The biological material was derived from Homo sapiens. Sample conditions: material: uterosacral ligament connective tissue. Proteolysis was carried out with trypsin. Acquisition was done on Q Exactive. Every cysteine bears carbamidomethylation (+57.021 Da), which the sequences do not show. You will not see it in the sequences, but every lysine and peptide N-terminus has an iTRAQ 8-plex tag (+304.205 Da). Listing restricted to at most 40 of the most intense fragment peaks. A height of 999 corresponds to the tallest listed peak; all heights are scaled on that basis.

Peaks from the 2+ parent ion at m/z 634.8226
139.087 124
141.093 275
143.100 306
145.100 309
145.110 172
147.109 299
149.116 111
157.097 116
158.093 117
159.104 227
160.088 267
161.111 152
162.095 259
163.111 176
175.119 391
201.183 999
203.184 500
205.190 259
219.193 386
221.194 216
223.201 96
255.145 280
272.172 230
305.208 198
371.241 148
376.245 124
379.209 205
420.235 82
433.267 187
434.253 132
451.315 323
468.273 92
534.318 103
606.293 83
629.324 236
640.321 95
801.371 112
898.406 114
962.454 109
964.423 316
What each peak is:
158.093  y1-NH3+
175.119  y1+
255.145  y2-NH3+
272.172  y2+
371.241  y3+
468.273  b1+
629.324  y5+
640.321  b3+
801.371  y7+
898.406  b5+
Best hit: YGDEEVPR - 0.99
Mods: only the fixed ones | Molecular formula: C48[13C]7H85N14[15N]O19 | Intensity explained: 20% | Cleavages seen: 5 of 7 | Species: Homo sapiens | Observed mass: 1267.631 Da | Specificity: one end was not made by the enzyme